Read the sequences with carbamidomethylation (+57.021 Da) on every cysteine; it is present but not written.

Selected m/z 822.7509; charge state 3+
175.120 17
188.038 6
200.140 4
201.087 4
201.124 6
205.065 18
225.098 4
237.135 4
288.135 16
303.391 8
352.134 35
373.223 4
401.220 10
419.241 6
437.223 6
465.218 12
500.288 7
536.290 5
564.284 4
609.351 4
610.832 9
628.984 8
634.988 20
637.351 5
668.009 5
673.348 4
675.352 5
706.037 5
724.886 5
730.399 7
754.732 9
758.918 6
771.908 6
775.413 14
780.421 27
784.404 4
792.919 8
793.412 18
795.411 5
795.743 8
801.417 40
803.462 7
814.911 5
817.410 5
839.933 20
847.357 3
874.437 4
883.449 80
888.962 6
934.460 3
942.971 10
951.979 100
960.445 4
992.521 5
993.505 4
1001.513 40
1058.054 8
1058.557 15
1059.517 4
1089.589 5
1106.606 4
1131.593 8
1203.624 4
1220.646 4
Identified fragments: y1+ +R 175.120; y3+ +PF 419.241; y9+ 1106.606; y10+ +N 1220.646; y10++ 610.832; y11++ +E 675.352; y12++ +V 724.886; y13++ +T 775.413; y14++ +E 839.933; y15++ +S 883.449; y16++ +H 951.979; y17++ +V 1001.513; y18++ +L 1058.054; y19++ +F 1131.593; y19+++ 754.732; b2+ +GM(ox) 205.065; b3+ +F 352.134; b4+ +L 465.218; b5+ +V 564.284; y6-NH3+ 730.399; y9-NH3+ 1089.589; y10-NH3+ 1203.624; y15-H2O++ 874.437; y16-H2O++ 942.971; b3-CH4SO+ 288.135; b4-CH4SO+ 401.220; b5-CH4SO+ 500.288; b6-CH4SO+ 637.351; a4+ 437.223; a5+ 536.290; precursor-CH4SO+++ 801.417; internal-TV 201.124; internal-HS 225.098; internal-VH 237.135; y18++ iso1 1058.557
Candidate: GM(ox)FLVHSETVENPYVATRPFR
Probability: 0.99
PTMs: oxidation on M2
Chemical formula: C111H168N30O32S
Calculated monoisotopic mass: 2465.2162 Da
Error: +6.0 ppm
Share of listed intensity explained: 73%
Bond coverage: 13 of 20
Protein: 3-dehydroquinate synthase (aroB', Q6M1B0)
Residues: 223-243
Taxon: Methanococcus maripaludis
Residues the ladder does not order: G1-M2, P13-R18, P19-F20

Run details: The biological material was derived from Methanococcus maripaludis. Protease for the digest: trypsin. Which instrument and fragmentation? Q Exactive and HCD.